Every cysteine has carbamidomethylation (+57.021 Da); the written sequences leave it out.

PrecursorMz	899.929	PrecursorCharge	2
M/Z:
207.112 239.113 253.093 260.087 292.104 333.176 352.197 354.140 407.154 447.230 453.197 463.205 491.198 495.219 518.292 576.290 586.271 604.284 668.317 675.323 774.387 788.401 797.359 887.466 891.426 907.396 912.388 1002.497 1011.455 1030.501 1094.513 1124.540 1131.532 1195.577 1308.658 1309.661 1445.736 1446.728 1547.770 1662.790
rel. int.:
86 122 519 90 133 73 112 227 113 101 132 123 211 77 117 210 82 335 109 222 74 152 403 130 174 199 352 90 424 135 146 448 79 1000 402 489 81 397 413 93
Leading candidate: HDTHLALVDECLGYR - very strong, 99%
Molecular formula: C77H119N23O25S | Explained intensity: 70% | Cleavages seen: 9 of 14 | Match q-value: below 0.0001 | From protein: AB hydrolase-1 domain-containing protein (SMACR_09322, A0A8S8ZMF7) | Species: Sordaria macrospora | Measured neutral mass: 1797.843 Da | Order taken from the database: H1-D2, C11-R15
Annotation: y(5) = 668.317, y(6) +E = 797.359, y(7) +D = 912.388, y(8) +V = 1011.455, y(9) +L = 1124.540, y(10) +A = 1195.577, y(11) +L = 1308.658, b(2) +HD = 253.093, b(3) +T = 354.140, b(4) +H = 491.198, b(5) +L = 604.284, b(6) +A = 675.323, b(7) +L = 788.401, b(8) +V = 887.466, b(9) +D = 1002.497, b(10) +E = 1131.532, b(5)-H2O = 586.271, a(4) = 463.205, a(5) = 576.290, internal TH = 239.113, internal THL = 352.197, y(11)+i = 1309.661

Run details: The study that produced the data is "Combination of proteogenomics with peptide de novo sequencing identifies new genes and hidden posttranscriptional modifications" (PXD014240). Sample: Sordaria macrospora. Conditions of this sample: strain: R19027 (wild type); genotype: wild type; genome: PRJNA391581; material: mycelium; time: 7 days; medium: BMM liquid medium; method: trypsin digestion, pH 8. Enzyme: trypsin.